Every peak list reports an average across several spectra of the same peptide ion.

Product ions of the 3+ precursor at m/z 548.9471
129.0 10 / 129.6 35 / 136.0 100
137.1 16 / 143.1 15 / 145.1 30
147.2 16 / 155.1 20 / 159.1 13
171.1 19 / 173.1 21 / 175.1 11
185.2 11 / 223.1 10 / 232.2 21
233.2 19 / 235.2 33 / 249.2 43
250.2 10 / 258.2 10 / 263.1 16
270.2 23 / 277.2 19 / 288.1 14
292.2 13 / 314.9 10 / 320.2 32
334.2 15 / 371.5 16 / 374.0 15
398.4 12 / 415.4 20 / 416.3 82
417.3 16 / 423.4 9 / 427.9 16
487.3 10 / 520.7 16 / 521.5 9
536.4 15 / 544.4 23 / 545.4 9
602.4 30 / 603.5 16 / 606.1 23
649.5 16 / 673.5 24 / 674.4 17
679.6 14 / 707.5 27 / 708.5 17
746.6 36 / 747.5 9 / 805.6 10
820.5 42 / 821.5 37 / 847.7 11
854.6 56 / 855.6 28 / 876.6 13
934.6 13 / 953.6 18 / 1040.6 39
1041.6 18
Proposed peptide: ATDFGLSVFYKPGDK, probability 0.99
Monoisotopic mass: 1643.8195 Da | Matched intensity: 38% | Order not fixed by the main ion series: A1-T2, G5-L6, P12-D14
Peak labels: 136.0 immonium Y | 147.2 y1 | 173.1 b2 | 270.2 b3-H2O | 288.1 b3 | 416.3 y4 | 427.9 y7(2+) | 544.4 y5 | 545.4 y5+i | 606.1 y11(2+) | 679.6 y12(2+) | 707.5 y6 | 854.6 y7 | 855.6 y7+i | 953.6 y8 | 1040.6 y9 | 1041.6 y9+i

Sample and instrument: organism=Zea mays. Fragmentation type: HCD. The fragment scans are low resolution (about ±0.5 m/z).